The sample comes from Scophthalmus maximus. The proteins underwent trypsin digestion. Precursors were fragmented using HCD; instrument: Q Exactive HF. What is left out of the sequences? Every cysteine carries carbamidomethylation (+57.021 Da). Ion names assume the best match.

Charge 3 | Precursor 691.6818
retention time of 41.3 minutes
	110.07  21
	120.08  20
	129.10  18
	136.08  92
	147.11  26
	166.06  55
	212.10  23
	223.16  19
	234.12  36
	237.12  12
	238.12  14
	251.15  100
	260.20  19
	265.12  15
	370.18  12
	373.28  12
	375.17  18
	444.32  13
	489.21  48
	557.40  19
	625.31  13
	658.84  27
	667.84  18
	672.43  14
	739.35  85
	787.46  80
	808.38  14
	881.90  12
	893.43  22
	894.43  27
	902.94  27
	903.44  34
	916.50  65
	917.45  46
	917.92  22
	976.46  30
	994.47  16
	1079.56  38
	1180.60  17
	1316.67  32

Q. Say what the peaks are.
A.
  110.07 imm H
  129.10 y1-H2O
  136.08 imm Y
  147.11 y1
  212.10 internal PN
  223.16 a2
  237.12 internal TY-CO
  251.15 b2
  260.20 y2
  265.12 internal TY
  370.18 b6²⁺
  373.28 y3
  375.17 internal PNY
  444.32 y4
  489.21 internal PNYN
  557.40 y5
  625.31 b5
  658.84 y12-H2O²⁺
  667.84 y12²⁺
  672.43 y6
  739.35 b6
  787.46 y7
  893.43 b8
  902.94 y16-H2O²⁺
  903.44 y16-NH3²⁺
  916.50 y8
  976.46 b9-H2O
  994.47 b9
  1079.56 y9
  1180.60 y10
  1316.67 y12-H2O

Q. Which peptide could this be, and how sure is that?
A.
1. IHPNYNPGTYEN[Deamidated]DIALLK - firm

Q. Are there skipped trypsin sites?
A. No.

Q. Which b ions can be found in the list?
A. b2, b5, b6, b8 and b9.

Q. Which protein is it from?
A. trypsin (F2P81_018020, A0A6A4S9B0), residues 420 to 437 (not unique: other genes encoding it, 2).

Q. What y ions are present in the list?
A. y1, y2, y3, y4, y5, y6, y7, y8, y9, y10 and y12.